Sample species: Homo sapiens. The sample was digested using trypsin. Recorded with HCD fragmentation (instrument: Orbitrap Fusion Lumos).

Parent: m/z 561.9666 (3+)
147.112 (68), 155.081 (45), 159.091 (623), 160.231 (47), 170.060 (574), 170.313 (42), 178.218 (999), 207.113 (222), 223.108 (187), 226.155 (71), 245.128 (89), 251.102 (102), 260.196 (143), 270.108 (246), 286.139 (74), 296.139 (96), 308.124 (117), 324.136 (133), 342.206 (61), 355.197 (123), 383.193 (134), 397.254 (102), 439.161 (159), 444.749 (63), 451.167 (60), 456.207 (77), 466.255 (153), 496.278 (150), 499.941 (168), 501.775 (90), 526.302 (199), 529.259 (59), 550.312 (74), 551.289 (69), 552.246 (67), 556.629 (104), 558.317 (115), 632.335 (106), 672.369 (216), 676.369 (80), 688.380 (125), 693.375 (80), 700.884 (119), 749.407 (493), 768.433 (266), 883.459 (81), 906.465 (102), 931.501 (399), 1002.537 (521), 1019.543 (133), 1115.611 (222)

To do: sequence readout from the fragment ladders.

Precursor m/z = 561.9666, charge = 3+, neutral mass = 1682.878 Da.

y-ion series, C-terminus onward, starting at 19.018 (water plus a proton):
y1 147.112: +128.094 = K
y2 260.196: +113.084 = L/I
y3 397.254: +137.058 = H
y4 526.302: +129.048 = E
y 768.433: +242.131 = tentatively E + L/I, or K + N, order unknown
y 931.501: +163.068 = Y
y 1002.537: +71.036 = A
y 1115.611: +113.074 = L/I
Taking the last y ion from MH+ leaves 568.27 = a gap (residues unknown)

Putting the steps together: [568.27]LAY[242.131]EHLK. This is not a full sequence. Each L may be isoleucine.

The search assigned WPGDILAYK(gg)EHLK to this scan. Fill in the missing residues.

- WPGDI: calculated 568.265, observed 568.27
- K(gg): calculated 242.138, observed 242.131
Calculated mass 1682.878 Da; observed 1682.878 Da.

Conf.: 99%
Identified fragments: 147.11 is y1 +K, 260.20 is y2 +L, 397.25 is y3 +H, 526.30 is y4 +E, 768.43 is y5 +K(gg), 931.50 is y6 +Y, 466.26 is y6^2+, 1002.54 is y7 +A, 501.78 is y7^2+, 1115.61 is y8 +L, 558.32 is y8^2+, 672.37 is y10^2+ +DI, 700.88 is y11^2+ +G, 749.41 is y12^2+ +P, 499.94 is y12^3+, 155.08 is int(PG), 270.11 is int(PGD), 286.14 is int(GDI), 383.19 is int(PGDI), 496.28 is int(PGDIL), 159.09 is Imm-W